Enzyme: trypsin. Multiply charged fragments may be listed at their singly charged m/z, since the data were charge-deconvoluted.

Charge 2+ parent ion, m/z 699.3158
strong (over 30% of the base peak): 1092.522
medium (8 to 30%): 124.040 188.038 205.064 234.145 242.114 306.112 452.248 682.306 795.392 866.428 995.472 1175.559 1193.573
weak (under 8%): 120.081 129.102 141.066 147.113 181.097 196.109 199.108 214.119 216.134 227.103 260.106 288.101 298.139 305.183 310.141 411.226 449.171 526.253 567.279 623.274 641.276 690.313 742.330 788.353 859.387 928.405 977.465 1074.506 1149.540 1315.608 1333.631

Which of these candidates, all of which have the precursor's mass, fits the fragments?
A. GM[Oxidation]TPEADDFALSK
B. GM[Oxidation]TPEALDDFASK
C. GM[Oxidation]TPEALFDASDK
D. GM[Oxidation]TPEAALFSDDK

B - GM[Oxidation]TPEALDDFASK. b and y ions matched to peaks: 9 for A, 13 for B, 9 for C and 8 for D.

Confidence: 99%
Annotation: 147.11 = y_1 | 234.15 = y_2 | 305.18 = y_3 | 452.25 = y_4 | 567.28 = y_5 | 682.31 = y_6 | 795.39 = y_7 | 866.43 = y_8 | 995.47 = y_9 | 1092.52 = y_10 | 1193.57 = y_11 | 205.06 = b_2 | 306.11 = b_3 | 129.10 = y_1-H2O | 216.13 = y_2-H2O | 977.47 = y_9-H2O | 1074.51 = y_10-H2O | 1175.56 = y_11-H2O | 141.07 = b_2-CH4SO | 242.11 = b_3-CH4SO | 288.10 = b_3-H2O | 690.31 = precursor-H2O++ | 181.10 = TP-H2O internal | 199.11 = TP internal | 227.10 = PE internal | 298.14 = PEA internal | 411.23 = PEAL internal | 449.17 = DDFA internal | 526.25 = PEALD internal | 641.28 = PEALDD internal | 120.08 = Imm-F